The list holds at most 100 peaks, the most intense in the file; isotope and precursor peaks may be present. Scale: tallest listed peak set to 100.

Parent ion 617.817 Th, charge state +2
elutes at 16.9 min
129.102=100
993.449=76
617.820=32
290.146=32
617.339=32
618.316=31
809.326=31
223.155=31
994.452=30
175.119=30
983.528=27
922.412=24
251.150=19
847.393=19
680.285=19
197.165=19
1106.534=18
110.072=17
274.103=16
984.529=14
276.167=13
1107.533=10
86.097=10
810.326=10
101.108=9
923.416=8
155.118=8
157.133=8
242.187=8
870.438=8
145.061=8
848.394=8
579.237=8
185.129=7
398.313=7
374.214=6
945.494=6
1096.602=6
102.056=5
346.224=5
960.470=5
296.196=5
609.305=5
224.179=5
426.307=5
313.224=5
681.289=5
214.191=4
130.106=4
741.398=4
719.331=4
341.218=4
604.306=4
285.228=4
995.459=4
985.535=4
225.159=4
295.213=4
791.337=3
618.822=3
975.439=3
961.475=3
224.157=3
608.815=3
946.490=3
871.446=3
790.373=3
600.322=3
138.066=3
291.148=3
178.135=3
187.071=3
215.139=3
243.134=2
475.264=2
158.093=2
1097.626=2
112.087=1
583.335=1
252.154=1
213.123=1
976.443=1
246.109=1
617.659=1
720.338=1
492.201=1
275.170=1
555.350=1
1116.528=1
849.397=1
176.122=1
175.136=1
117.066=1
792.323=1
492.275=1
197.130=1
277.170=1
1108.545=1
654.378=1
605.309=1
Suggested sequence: KIAIETSSDDR [99%]
Mods: none
Backbone bonds with an ion: 9 of 10
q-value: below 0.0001
Neutral mass: 1233.619 Da
Marked peaks: 86.097 imm L/I, 101.108 a1, 102.056 imm E, 112.087 imm R-NH3, 157.133 int(IA-CO), 158.093 y1-NH3, 175.119 y1, 176.122 y1 iso1, 185.129 int(IA), 214.191 a2, 215.139 int(IE-CO), 225.159 b2-NH3, 242.187 b2, 243.134 int(IE), 285.228 a3, 290.146 y2, 291.148 y2 iso1, 295.213 b3-H2O, 296.196 b3-NH3, 313.224 b3, 398.313 a4, 426.307 b4, 492.201 y4, 555.350 b5, 579.237 y5, 608.815 prec-H2O++, 609.305 prec-NH3++, 617.820 prec++, 618.316 prec++ iso1, 618.822 prec++ iso2, 680.285 y6, 681.289 y6 iso1, 809.326 y7, 810.326 y7 iso1, 922.412 y8, 923.416 y8 iso1, 945.494 b9, 946.490 b9 iso1, 975.439 y9-H2O, 976.443 y9-H2O iso1, 993.449 y9, 994.452 y9 iso1, 995.459 y9 iso2, 1106.534 y10, 1107.533 y10 iso1, 1108.545 y10 iso2
Further peaks fit a co-eluting peptide: HIIESAHASLR (2+, m/z 617.34): 251.150 b2, 583.335 y5, 741.398 y7, 870.438 y8, 983.528 y9

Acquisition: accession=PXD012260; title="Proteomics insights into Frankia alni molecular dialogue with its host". The sample was sourced from Frankia alni ACN14a. Experimental condition: strain: ACN14a. Digestion of the proteins employed trypsin. The instrument was Q Exactive.